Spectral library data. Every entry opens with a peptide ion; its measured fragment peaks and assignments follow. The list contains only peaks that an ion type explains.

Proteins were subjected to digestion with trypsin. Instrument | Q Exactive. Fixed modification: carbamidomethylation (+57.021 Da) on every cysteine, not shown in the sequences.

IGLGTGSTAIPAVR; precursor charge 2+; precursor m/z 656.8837
    141.066 Th / 4 int GT-H2O
    141.103 Th / 4 int PA-CO
    143.118 Th / 22 a2
    157.134 Th / 11 int AI-CO
    158.092 Th / 3 y1-NH3
    159.076 Th / 6 int GT
    169.097 Th / 5 int PA
    171.113 Th / 36 b2
    175.120 Th / 27 y1
    185.128 Th / 8 int AI
    257.159 Th / 4 y2-NH3
    268.168 Th / 4 int PAV
    329.183 Th / 4 int GLGT
    425.250 Th / 21 y4-NH3
    442.279 Th / 83 y4
    555.360 Th / 22 y5
    626.396 Th / 22 y6
    727.443 Th / 28 y7
    814.472 Th / 24 y8
    871.500 Th / 81 b10
    972.541 Th / 36 y10
    1011.565 Th / 9 y11-H2O
    1029.574 Th / 100 y11
Probability: 0.99

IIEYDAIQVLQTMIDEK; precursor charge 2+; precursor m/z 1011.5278
    147.113 Th / 12 y1
    199.181 Th / 86 a2
    227.175 Th / 43 b2
    242.150 Th / 27 int IQ
    243.135 Th / 24 int IE
    258.145 Th / 13 y2-H2O
    276.155 Th / 17 y2
    313.187 Th / 10 int AIQ
    350.134 Th / 15 int YDA
    356.218 Th / 17 b3
    391.182 Th / 32 y3
    479.180 Th / 13 int EYDA
    504.267 Th / 37 y4
    521.227 Th / 9 int IEYD
    635.310 Th / 32 y5
    705.347 Th / 19 b6
    736.354 Th / 43 y6
    864.413 Th / 17 y7
    977.497 Th / 100 y8
    1076.568 Th / 32 y9
    1204.618 Th / 57 y10
    1317.700 Th / 22 y11
    1388.755 Th / 14 y12
Probability: 0.99

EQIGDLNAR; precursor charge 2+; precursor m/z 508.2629
    84.045 Th / 13 imm. E-H2O
    86.097 Th / 100 imm. L/I
    101.072 Th / 3 imm. Q
    102.055 Th / 10 a1
    175.119 Th / 10 y1
    240.098 Th / 24 b2-H2O
    241.083 Th / 4 b2-NH3
    246.156 Th / 6 y2
    258.109 Th / 11 b2
    343.173 Th / 4 y3-NH3
    360.199 Th / 7 y3
    473.284 Th / 38 y4
    588.309 Th / 10 y5
    628.311 Th / 3 y6-NH3
    645.332 Th / 71 y6
    758.416 Th / 41 y7
Probability: 0.99